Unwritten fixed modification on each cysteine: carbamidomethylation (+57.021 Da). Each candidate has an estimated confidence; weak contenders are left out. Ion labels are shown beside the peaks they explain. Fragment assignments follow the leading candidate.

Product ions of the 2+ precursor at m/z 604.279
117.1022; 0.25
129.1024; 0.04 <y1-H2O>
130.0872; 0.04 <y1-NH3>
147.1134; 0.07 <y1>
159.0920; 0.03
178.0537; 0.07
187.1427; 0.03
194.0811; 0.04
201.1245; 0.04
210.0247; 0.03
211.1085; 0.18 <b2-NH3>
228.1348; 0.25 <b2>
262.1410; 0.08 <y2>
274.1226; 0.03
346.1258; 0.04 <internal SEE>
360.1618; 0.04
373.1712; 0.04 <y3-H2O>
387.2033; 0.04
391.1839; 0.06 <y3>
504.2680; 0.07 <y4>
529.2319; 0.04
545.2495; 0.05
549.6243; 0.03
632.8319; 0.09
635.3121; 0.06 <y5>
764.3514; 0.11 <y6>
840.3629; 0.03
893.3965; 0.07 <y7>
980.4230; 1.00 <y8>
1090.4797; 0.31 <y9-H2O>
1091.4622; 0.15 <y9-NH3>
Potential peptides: {"VQSEEMLEDK": "very high, 99%"}
Mods: none
Calculated mass: 1206.5438 Da
Matched intensity: 75%
Bond coverage: 8 of 9
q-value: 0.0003
Protein match: Probable ATP-dependent RNA helicase DHX37 (DHX37, Q8IY37)
Protein's organism: Homo sapiens
Precursor neutral mass: 1206.543 Da
Order not shown by the fragments: V1-Q2

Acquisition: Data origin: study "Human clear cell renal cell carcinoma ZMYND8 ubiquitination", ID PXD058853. Sample from Homo sapiens. Sample conditions: strain: HEK293T; material: cell lysate immunoprecipitate; genotype: overexpression of tagged ZMYND8, ubiquitin and SPOP. Proteolysis: trypsin. What were the spectra measured on? LTQ Orbitrap Elite. Where isotope peaks gave a fragment's charge, it was converted to its singly charged m/z.